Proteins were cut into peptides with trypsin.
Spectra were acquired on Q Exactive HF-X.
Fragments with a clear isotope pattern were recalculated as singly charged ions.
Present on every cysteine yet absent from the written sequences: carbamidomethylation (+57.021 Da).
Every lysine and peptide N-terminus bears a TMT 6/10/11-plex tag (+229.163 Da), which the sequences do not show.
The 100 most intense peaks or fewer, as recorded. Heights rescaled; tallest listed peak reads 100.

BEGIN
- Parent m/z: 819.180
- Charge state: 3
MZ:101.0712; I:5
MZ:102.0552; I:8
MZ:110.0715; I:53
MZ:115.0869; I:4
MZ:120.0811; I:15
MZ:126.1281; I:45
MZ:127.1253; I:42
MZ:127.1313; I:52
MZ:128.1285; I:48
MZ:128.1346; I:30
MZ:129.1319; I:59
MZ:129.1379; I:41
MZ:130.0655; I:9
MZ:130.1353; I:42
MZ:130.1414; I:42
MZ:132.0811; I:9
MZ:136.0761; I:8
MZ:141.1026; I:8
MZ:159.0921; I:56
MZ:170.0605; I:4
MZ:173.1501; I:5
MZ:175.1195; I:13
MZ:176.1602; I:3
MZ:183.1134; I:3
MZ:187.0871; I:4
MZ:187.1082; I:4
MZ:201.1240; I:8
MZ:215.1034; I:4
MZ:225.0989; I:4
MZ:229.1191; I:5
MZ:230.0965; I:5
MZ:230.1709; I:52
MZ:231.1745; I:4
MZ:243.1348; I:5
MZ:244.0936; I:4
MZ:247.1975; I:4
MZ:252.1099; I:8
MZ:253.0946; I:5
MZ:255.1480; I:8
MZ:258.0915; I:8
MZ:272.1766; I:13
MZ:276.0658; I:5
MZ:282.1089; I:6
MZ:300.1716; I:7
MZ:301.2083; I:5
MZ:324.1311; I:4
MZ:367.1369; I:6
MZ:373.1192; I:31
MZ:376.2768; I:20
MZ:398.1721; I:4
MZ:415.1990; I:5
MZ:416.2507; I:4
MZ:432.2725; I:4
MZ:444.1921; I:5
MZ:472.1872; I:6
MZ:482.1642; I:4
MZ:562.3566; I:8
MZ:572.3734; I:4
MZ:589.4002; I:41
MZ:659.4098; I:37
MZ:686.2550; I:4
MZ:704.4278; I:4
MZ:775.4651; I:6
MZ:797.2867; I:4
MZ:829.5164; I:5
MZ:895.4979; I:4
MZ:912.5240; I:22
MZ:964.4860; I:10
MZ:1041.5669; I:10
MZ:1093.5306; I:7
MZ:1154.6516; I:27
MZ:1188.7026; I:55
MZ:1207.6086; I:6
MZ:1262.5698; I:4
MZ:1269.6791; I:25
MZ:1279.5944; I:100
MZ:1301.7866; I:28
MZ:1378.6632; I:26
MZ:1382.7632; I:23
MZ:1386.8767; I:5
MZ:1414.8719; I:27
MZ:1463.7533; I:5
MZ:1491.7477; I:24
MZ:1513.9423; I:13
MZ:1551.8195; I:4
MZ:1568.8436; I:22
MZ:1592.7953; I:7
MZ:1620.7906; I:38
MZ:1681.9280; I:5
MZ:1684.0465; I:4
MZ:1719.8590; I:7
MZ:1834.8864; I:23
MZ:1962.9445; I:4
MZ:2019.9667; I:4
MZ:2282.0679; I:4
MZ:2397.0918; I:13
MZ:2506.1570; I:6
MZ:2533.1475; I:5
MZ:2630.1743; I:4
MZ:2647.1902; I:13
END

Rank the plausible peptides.
AVQKTSDLIVLGLPWK (confident)

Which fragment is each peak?
101.0712 imm. Q, 126.1281 reporter ion, 127.1253 reporter ion, 127.1313 reporter ion, 128.1285 reporter ion, 128.1346 reporter ion, 129.1319 reporter ion, 129.1379 reporter ion, 130.1353 reporter ion, 130.1414 reporter ion, 159.0921 imm. W, 230.1709 cleaved tag, 231.1745 cleaved tag isotope, 301.2083 b1, 376.2768 y1, 562.3566 y2, 659.4098 y3, 829.5164 y5, 1188.7026 b7, 1301.7866 b8, 1386.8767 a9, 1414.8719 b9, 1513.9423 b10, 1684.0465 b12

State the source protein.
TAR DNA-binding protein 43 (TARDBP, Q13148), residues 99 to 114.

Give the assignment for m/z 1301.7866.
m/z 1301.7866 is b8: the first 8 residues (AVQKTSDL), charge 1+.

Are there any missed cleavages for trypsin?
1 in total, after K4.